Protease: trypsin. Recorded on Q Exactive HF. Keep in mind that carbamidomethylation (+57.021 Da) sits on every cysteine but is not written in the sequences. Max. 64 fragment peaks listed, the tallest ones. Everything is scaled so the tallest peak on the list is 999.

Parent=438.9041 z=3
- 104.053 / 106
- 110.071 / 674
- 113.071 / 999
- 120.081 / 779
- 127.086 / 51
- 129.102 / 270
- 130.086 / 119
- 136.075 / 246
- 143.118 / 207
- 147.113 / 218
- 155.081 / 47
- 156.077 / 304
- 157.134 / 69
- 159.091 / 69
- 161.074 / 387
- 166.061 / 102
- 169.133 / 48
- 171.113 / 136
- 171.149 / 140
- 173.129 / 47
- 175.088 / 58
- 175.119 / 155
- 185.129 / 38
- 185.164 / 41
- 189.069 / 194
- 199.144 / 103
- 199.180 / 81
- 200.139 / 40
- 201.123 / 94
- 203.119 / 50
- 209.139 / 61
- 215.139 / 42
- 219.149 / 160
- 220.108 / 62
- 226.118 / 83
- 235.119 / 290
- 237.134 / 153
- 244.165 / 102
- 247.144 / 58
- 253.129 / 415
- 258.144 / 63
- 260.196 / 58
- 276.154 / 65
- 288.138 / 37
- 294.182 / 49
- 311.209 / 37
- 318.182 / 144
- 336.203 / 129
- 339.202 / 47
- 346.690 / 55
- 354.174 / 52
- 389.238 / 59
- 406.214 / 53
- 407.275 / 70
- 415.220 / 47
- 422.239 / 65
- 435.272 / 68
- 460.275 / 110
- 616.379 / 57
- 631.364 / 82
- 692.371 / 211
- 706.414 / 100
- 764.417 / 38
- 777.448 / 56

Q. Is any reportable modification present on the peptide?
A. None.

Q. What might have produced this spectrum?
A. GMVVVHPGAITPH (confidence 99%)

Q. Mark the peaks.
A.
- 104.053: immonium M
- 110.071: immonium H
- 156.077: y1
- 161.074: a2
- 189.069: b2
- 226.118: int PGA
- 235.119: y2-H2O
- 253.129: y2
- 288.138: b3
- 336.203: int VVH
- 339.202: int PGAI
- 346.690: y7(2+)
- 354.174: y3
- 406.214: y8-H2O(2+)
- 415.220: y8(2+)
- 435.272: int VVVH
- 692.371: y7

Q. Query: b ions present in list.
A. b2 and b3.

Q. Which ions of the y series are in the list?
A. y1, y2, y3, y7 and y8.